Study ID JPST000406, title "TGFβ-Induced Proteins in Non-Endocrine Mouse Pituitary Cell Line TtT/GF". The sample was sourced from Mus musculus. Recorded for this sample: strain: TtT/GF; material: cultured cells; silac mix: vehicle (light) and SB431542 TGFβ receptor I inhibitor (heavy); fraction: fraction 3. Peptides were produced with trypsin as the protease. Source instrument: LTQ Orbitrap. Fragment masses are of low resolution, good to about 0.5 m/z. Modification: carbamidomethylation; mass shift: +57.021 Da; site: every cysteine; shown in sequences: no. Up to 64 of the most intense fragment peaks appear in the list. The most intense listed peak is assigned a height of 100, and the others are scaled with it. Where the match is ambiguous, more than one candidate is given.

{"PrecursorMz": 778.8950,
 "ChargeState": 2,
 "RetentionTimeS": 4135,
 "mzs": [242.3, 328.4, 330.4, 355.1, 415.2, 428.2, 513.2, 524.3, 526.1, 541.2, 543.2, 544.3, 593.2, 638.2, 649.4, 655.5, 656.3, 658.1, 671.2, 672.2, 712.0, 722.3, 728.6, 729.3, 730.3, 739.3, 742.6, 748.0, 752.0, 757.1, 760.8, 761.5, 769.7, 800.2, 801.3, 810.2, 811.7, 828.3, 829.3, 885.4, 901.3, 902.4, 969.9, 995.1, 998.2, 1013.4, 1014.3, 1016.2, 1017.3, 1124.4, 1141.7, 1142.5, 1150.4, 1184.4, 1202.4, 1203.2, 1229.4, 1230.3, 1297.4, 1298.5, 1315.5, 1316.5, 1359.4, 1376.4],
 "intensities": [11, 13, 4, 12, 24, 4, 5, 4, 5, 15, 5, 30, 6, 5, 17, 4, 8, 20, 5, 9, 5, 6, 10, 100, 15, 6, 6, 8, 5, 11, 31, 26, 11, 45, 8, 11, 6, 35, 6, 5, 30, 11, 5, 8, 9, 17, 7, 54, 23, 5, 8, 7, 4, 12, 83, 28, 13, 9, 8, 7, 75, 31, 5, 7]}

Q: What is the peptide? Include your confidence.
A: LQIWDTAGQESFR[Label:13C(6)]
Chance of being right: 0.99

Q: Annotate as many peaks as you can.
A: 355.1 is b3, 415.2 is y3, 513.2 is a4, 526.1 is y4-H2O, 541.2 is b4, 544.3 is y4, 638.2 is b5-H2O, 649.4 is y11-H2O++, 656.3 is b5, 658.1 is y11++, 672.2 is y5, 722.3 is y12++, 729.3 is y6, 730.3 is y6 M+1, 739.3 is b6-H2O, 757.1 is b6, 769.7 is parent-H2O++, 800.2 is y7, 801.3 is y7 M+1, 828.3 is b7, 829.3 is b7 M+1, 885.4 is b8, 901.3 is y8, 902.4 is y8 M+1, 1013.4 is b9, 1014.3 is b9 M+1, 1016.2 is y9, 1017.3 is y9 M+1, 1124.4 is b10-H2O, 1142.5 is b10, 1184.4 is y10-H2O, 1202.4 is y10, 1203.2 is y10 M+1, 1229.4 is b11, 1230.3 is b11 M+1, 1297.4 is y11-H2O, 1315.5 is y11, 1316.5 is y11 M+1, 1359.4 is b12-NH3, 1376.4 is b12

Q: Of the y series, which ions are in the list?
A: y3, y4, y5, y6, y7, y8, y9, y10, y11 and y12.

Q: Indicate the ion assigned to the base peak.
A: The peak at m/z 729.3 is y6: the last 6 residues (GQESFR), charge 1+.

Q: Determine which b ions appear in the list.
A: b3, b4, b5, b6, b7, b8, b9, b10, b11 and b12.

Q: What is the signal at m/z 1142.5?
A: m/z 1142.5 is assigned as b10, that is, the first 10 residues (LQIWDTAGQE), charge 1+.